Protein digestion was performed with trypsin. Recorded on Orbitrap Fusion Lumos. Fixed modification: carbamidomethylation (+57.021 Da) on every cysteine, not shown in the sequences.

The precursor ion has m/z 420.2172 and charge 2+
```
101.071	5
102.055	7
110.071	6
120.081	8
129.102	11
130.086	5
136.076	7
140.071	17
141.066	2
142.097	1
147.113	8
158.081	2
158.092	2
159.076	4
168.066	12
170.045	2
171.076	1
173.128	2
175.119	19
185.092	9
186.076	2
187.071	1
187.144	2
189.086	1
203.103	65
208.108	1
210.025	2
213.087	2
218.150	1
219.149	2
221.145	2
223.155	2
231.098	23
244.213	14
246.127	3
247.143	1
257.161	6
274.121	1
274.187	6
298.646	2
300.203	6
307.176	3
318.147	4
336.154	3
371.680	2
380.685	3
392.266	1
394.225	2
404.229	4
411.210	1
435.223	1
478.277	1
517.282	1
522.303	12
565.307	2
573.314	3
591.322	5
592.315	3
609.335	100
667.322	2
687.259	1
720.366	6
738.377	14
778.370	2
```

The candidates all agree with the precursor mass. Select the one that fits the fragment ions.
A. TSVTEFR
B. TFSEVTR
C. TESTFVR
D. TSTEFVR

Best fit: C
How many b and y ions does each candidate match? 3 for A, 3 for B, 6 for C and 4 for D.

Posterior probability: 99%
Peak annotations: imm(E) = 102.06 | imm(F) = 120.08 | y1-NH3 = 158.09 | int ST-H2O = 171.08 | y1 = 175.12 | int ST = 189.09 | a2 = 203.10 | b2-H2O = 213.09 | int FV-CO = 219.15 | b2 = 231.10 | int FV = 247.14 | y2-NH3 = 257.16 | y2 = 274.19 | int STF-H2O = 318.15 | int STF = 336.15 | y3-NH3 = 404.23 | p-H2O++ = 411.21 | int STFV = 435.22 | y4 = 522.30 | y5-H2O = 591.32 | y5 = 609.34 | y6-H2O = 720.37 | y6 = 738.38